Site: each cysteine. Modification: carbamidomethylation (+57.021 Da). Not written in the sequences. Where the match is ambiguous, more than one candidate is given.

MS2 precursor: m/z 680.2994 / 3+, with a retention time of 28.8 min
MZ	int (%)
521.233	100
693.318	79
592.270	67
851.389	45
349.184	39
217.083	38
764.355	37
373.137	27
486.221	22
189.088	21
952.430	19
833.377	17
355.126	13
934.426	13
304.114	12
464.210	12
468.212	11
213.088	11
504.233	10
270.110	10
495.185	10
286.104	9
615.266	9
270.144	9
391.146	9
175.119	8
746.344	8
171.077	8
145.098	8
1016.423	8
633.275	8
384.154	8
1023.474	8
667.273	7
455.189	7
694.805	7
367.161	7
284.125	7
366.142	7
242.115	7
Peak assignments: 175.119 y1, 189.088 a2, 213.088 internal PD, 217.083 b2, 270.110 internal GPD, 284.125 internal PDA, 286.104 b3-H2O, 304.114 b3, 349.184 y3, 373.137 b4-H2O, 391.146 b4, 464.210 y4, 468.212 y10-NH3²⁺, 486.221 b5-H2O, 504.233 b5, 521.233 y5, 592.270 y6, 615.266 b6-H2O, 633.275 b6, 693.318 y7, 694.805 y16-H2O²⁺, 746.344 y8-H2O, 764.355 y8, 833.377 y9-H2O, 851.389 y9, 934.426 y10-H2O, 952.430 y10, 1016.423 b11, 1023.474 y11
First choice: SESSIEGGGPDATSATAGDSSR
Confidence in the match: confident
Mods: none; Calculated monoisotopic mass: 2037.8723 Da; Organism: Homo sapiens; Measured neutral mass: 2037.876 Da; Order not fixed by the main ion series: S1-E2, G7-D11

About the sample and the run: Organism of origin: Homo sapiens. Note that fragmentation was by HCD.